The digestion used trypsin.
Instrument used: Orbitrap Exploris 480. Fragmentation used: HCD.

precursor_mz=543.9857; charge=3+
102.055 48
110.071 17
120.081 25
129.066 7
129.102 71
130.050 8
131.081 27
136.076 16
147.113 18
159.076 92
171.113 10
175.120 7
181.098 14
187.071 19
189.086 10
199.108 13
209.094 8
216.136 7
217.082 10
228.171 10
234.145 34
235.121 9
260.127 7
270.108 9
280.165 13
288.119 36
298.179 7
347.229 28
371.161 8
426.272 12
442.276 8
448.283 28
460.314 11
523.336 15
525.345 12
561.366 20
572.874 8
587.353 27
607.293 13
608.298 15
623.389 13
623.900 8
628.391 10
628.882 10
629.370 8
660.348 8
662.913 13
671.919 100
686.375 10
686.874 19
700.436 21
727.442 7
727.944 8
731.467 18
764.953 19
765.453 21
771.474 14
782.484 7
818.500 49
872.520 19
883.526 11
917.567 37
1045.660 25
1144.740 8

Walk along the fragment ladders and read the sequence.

Taking the precursor at m/z 543.9857 with its charge of 3+, we get a neutral mass of 1628.935 Da.

Reading from the C-terminal end, the y series starts at water plus a proton (19.018):
y1 147.113: +128.095 = K
y2 234.145: +87.032 = S
y3 347.229: +113.084 = L/I
y4 460.314: +113.085 = L/I
y5 561.366: +101.052 = T
y7 731.467: +170.101 = a mass that would fit A + V, or G + L/I
y8 818.500: +87.033 = S
y9 917.567: +99.067 = V
y10 1045.660: +128.093 = K
y11 1144.740: +99.080 = V
The last y ion falls 485.20 short of MH+, which corresponds to unidentified residues

b series, read from the N-terminus, starting from a proton (1.007):
b2 159.076: +158.069 = a mass that would fit A + S, or G + T
b3 288.119: +129.043 = E

From b 288.119, y 1144.740 and the neutral mass: 198.09 = a mass that would fit P + T

So far the sequence reads [158.069]E[198.09]VKVS[170.101]TLLSK, with masses in place of the unread parts. Any L could be I.

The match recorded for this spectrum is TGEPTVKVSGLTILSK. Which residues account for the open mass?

Gap 158.069 -> TG (158.069)
Gap 198.09 -> PT (198.100)
Gap 170.101 -> GL (170.106)
The whole peptide comes to 1628.935 Da, against 1628.935 measured.

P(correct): 0.99
Peak identities:
671.919 → y13^2
159.076 → b2
129.102 → y1-H2O
818.500 → y8
102.055 → imm E
917.567 → y9
288.119 → b3
234.145 → y2
347.229 → y3
448.283 → y13^3
131.081 → a2
1045.660 → y10
765.453 → y15^2 13C
561.366 → y5
764.953 → y15^2
187.071 → GE internal
147.113 → y1
731.467 → y7
523.336 → y10^2
181.098 → PT-H2O internal
199.108 → PT internal
662.913 → y13-H2O^2
280.165 → PTV-H2O internal
623.389 → y12^2
426.272 → PTVK internal
460.314 → y4
171.113 → GL internal
228.171 → VK internal
270.108 → b3-H2O
1144.740 → y11
572.874 → y11^2
727.944 → y14-H2O^2 13C
216.136 → y2-H2O
298.179 → PTV internal
727.442 → y14-H2O^2
260.127 → a3
Probably mixed in: SETALGLIER (2+), giving y1 175.120, b2 217.082, y5 587.353, y6 700.436, y7 771.474, y8 872.520